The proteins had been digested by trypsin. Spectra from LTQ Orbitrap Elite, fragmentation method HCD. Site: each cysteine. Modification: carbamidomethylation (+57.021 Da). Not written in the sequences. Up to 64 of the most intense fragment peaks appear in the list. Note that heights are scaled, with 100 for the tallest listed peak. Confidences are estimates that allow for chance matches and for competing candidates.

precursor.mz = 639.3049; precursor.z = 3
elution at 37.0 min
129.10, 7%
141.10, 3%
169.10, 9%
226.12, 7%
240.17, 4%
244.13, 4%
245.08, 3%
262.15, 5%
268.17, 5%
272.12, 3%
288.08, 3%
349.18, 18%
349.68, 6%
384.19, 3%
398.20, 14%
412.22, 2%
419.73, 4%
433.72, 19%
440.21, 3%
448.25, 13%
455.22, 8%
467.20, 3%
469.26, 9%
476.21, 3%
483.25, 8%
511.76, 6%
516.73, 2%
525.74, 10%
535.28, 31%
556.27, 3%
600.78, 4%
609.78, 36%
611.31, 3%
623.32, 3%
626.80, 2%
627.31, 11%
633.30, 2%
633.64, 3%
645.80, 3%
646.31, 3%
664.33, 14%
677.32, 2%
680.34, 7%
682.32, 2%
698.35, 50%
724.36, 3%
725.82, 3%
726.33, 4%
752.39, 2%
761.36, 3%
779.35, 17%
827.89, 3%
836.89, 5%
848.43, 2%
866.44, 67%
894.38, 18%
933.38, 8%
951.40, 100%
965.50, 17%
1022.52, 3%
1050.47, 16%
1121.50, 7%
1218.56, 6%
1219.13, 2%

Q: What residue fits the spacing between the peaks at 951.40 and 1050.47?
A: The two peaks differ by 99.07; this matches valine (V), residue mass 99.07.

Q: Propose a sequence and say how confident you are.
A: DKPSAGAAPAVGDDESVSSR
Probability correct: 0.98
Other candidates: -

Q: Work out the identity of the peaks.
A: 951.40 (y9), 866.44 (b10), 698.35 (b8), 609.78 (y12++), 535.28 (y5), 433.72 (b10++), 349.18 (y3), 894.38 (y8), 779.35 (y7), 965.50 (b11), 1050.47 (y10), 664.33 (y6), 398.20 (b9++), 448.25 (y4), 627.31 (b7), 525.74 (y10++), 169.10 (int(AP)), 455.22 (int(PSAGAA)), 483.25 (b11++), 933.38 (y9-H2O), 226.12 (b2-H2O), 1121.50 (y11), 680.34 (b8-H2O), 349.68 (b8++), 1218.56 (y12), 511.76 (b12++), 262.15 (y2), 836.89 (y18++), 268.17 (int(PAV)), 244.13 (b2), 600.78 (y12-H2O++), 272.12 (int(VGD)), 476.21 (y9++), 288.08 (int(GDD)), 245.08 (int(DE)), 646.31 (y6-H2O), 633.64 (prec-NH3+++), 1022.52 (b12), 440.21 (int(PAVGD)), 725.82 (b16-H2O++), 384.19 (int(PSAGA)), 141.10 (int(AP-CO)), 467.20 (y9-H2O++), 556.27 (b6), 848.43 (b10-H2O), 516.73 (y10-H2O++), 626.80 (b14++), 633.30 (prec-H2O+++)

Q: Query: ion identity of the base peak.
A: At m/z 951.40 the ion is y9, which denotes the last 9 residues (GDDESVSSR), charge 1+.